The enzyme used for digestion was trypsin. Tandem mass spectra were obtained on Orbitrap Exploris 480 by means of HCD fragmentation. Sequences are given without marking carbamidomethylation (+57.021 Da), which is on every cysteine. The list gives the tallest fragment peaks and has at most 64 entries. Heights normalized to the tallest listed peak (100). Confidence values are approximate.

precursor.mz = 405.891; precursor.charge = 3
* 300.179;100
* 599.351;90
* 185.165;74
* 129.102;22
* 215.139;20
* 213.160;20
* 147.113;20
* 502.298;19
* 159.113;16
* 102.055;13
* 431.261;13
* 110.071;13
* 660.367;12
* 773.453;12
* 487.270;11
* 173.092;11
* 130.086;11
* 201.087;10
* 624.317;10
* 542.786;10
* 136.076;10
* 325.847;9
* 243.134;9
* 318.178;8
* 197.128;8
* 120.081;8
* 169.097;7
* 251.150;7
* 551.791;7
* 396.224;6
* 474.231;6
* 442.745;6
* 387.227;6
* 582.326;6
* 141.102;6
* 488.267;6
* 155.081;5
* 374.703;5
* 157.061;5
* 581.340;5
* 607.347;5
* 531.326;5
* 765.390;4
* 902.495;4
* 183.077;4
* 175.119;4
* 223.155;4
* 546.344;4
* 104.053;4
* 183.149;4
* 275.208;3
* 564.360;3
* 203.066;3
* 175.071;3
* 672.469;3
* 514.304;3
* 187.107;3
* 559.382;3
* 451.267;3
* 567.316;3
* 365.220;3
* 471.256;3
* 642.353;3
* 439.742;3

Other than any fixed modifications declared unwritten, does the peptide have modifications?
No, there is none to report.

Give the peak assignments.
ion	m/z
y1+	147.113
y2+	275.208
y4+	531.326
y5+	660.367
y6+	773.453
y6++	387.227
y7+	902.495
y8++	487.270
y9++	551.791
b2+	243.134
y1-H2O+	129.102
y1-NH3+	130.086
y4-NH3+	514.304
y5-H2O+	642.353
y7-H2O++	442.745
y9-H2O++	542.786
a2+	215.139
imm. E	102.055

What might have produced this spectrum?
#1 IEAELEQQKK, probability 99%

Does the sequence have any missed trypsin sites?
The missed-cleavage count is 1, with no cut after K9.

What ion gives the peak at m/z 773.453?
That peak, m/z 773.453, is y6+: the last 6 residues (LEQQKK), charge 1+.

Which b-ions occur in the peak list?
b2.

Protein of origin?
Small ribosomal subunit protein bS1 (BT_4345, Q89ZN2, Bacteroides thetaiotaomicron), residues 196 to 205; number of other genes with the same peptide: 9.